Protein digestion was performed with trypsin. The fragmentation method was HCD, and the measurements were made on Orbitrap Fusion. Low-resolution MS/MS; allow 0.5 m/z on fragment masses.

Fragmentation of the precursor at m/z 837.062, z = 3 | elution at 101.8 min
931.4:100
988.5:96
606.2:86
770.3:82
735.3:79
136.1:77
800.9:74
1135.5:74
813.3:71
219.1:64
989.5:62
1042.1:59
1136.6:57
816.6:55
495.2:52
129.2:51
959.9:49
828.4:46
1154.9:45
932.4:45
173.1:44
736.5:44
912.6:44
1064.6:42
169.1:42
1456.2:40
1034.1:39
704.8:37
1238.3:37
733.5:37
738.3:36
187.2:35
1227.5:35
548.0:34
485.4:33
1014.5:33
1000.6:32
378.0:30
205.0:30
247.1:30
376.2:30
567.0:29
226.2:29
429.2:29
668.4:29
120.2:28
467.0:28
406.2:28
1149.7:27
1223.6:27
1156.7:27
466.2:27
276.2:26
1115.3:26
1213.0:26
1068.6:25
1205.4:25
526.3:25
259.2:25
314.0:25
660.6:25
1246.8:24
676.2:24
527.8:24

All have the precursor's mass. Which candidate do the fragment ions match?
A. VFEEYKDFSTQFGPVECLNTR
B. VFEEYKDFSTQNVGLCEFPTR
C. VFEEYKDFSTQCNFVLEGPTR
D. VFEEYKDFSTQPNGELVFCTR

Answer A: VFEEYKDFSTQFGPVECLNTR. Ion types: b and y; matched: 13 for A, 9 for B, 9 for C and 10 for D.

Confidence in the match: secure, 99%
Assigned peaks: 931.4 (y8+), 988.5 (y9+), 606.2 (y5+), 735.3 (y6+), 136.1 (imm Y), 1135.5 (y10+), 219.1 (a2+), 989.5 (y9+ iso1), 1136.6 (y10+ iso1), 932.4 (y8+ iso1), 736.5 (y6+ iso1), 247.1 (b2+), 376.2 (b3+), 466.2 (y8++), 276.2 (y2+), 1205.4 (y20++)